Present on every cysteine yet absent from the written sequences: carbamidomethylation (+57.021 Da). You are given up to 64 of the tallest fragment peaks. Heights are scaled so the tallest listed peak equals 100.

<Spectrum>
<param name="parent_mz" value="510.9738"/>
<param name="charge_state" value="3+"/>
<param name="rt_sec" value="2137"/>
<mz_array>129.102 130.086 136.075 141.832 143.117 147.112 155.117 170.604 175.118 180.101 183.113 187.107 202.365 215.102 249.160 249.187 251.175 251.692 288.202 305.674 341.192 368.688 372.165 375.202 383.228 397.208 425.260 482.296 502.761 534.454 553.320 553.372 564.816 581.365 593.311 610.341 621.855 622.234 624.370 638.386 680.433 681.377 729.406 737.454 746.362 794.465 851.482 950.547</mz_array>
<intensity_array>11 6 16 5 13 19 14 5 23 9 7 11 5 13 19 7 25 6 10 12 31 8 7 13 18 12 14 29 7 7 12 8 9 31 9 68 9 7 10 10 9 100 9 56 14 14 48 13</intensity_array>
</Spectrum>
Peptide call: [Delta:H(2)C(2)]-IKDVVVGIAGQHIR, probability 0.90
Calculated mass: 1529.9042 Da
Precursor error: -3.0 ppm
Cleavages seen: 11 of 13
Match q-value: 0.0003
Protein: Cell division protein FtsA (ftsA, A5FIX0)
Residues: 73-86
Precursor neutral mass: 1529.900 Da
Stretches of unproven order: I1-D3
Peak annotations: y1 at 175.12, b3-H2O 2+ at 183.11, DV-CO internal at 187.11, DV internal at 215.10, b2-NH3 at 251.18, y2 at 288.20, y5 2+ at 305.67, y6 2+ at 341.19, b3 at 383.23, y3 at 425.26, b4 at 482.30, y4 at 553.32, a5 at 553.37, b5 at 581.37, y5-NH3 at 593.31, y5 at 610.34, b6 at 680.43, y6 at 681.38, b7 at 737.45, y7 at 794.47, y8 at 851.48, y9 at 950.55

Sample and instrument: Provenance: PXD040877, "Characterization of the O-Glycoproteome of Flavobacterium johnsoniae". The sample is from Flavobacterium johnsoniae UW101. Sample details: strain: UW101; extract: SDS-PAGE gel bands, trypsin digest. Digestion of the proteins employed trypsin. MS instrument: Orbitrap Fusion Lumos.